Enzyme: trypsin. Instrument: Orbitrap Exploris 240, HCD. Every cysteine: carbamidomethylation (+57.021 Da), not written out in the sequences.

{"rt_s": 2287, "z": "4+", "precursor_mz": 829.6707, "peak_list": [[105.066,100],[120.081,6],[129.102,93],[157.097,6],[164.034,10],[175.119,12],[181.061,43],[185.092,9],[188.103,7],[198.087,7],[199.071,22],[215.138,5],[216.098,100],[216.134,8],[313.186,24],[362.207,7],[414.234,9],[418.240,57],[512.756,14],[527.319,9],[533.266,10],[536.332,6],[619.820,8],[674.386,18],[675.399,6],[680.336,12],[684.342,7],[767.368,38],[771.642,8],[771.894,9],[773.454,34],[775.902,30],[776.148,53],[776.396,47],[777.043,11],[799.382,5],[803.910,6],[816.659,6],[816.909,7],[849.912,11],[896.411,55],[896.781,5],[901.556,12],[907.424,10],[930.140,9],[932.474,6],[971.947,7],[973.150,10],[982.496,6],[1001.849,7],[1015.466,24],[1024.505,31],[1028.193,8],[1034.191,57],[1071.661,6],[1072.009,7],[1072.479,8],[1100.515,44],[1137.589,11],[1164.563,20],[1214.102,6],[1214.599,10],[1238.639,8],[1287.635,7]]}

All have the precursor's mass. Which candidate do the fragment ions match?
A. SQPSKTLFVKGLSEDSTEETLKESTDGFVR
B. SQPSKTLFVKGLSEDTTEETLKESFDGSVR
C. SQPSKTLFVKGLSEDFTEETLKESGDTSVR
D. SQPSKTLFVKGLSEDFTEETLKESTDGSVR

Option B.

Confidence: confident
Labelled peaks:
| m/z | ion |
|---|---|
| 175.119 | y1 |
| 418.240 | y4 |
| 533.266 | y5 |
| 680.336 | y6 |
| 767.368 | y7 |
| 896.411 | y8 |
| 1024.505 | y9 |
| 512.756 | y9^2+ |
| 1137.589 | y10 |
| 1238.639 | y11 |
| 619.820 | y11^2+ |
| 684.342 | y12^2+ |
| 799.382 | y14^2+ |
| 849.912 | y15^2+ |
| 907.424 | y16^2+ |
| 971.947 | y17^2+ |
| 1015.466 | y18^2+ |
| 1072.009 | y19^2+ |
| 1100.515 | y20^2+ |
| 1164.563 | y21^2+ |
| 1214.102 | y22^2+ |
| 1287.635 | y23^2+ |
| 930.140 | y25^3+ |
| 1001.849 | y27^3+ |
| 1034.191 | y28^3+ |
| 775.902 | y28^4+ |
| 216.098 | b2 |
| 198.087 | b2-H2O |
| 199.071 | b2-NH3 |
| 188.103 | a2 |
| 157.097 | int. PS-CO |
| 185.092 | int. PS |
| 215.138 | int. TL |
| 216.134 | int. SK |
| 313.186 | int. PSK |
| 362.207 | int. TLF |
| 414.234 | int. PSKT |
| 527.319 | int. PSKTL |
| 674.386 | int. PSKTLF |
| 120.081 | Imm-F |
| 776.148 | y28^4+ M+1 |
| 776.396 | y28^4+ M+2 |
| 1214.599 | y22^2+ M+1 |